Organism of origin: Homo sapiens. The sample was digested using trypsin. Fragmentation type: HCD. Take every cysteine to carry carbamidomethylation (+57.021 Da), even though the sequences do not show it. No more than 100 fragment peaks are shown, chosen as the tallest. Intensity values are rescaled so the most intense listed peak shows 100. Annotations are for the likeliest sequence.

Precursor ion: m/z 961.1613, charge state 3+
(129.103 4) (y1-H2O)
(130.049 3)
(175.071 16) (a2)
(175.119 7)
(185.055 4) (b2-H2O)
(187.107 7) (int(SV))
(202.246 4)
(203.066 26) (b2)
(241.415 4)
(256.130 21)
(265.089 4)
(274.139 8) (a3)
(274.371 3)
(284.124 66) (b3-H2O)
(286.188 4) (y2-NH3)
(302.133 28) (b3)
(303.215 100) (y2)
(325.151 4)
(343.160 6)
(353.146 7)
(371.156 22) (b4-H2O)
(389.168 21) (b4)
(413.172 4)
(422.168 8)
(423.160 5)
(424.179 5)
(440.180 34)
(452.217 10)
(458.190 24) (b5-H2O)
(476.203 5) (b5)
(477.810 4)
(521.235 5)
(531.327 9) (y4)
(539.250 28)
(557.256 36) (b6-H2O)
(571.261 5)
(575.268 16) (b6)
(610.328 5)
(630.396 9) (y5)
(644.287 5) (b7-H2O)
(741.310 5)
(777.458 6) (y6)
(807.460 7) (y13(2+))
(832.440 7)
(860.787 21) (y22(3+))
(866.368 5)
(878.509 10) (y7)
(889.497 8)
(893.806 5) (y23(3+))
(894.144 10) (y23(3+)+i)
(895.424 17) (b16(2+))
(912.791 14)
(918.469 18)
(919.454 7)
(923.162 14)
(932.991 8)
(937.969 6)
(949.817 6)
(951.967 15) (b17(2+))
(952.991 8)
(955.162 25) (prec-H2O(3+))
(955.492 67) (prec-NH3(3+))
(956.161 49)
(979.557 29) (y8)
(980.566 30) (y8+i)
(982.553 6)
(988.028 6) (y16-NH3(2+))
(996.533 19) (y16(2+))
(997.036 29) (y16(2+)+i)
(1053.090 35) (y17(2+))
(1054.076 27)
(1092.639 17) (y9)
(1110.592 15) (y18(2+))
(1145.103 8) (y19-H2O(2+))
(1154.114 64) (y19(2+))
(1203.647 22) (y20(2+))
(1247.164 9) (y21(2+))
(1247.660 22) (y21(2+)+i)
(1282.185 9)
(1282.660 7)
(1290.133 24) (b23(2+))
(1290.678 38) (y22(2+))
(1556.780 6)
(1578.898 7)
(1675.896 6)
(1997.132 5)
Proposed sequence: DSVSSVSDISQYRVEHLTTFVLDRK, near certain, 99%
Modifications: none
Formula: C125H201N35O43
Bond coverage: 16 of 24
Organism: Homo sapiens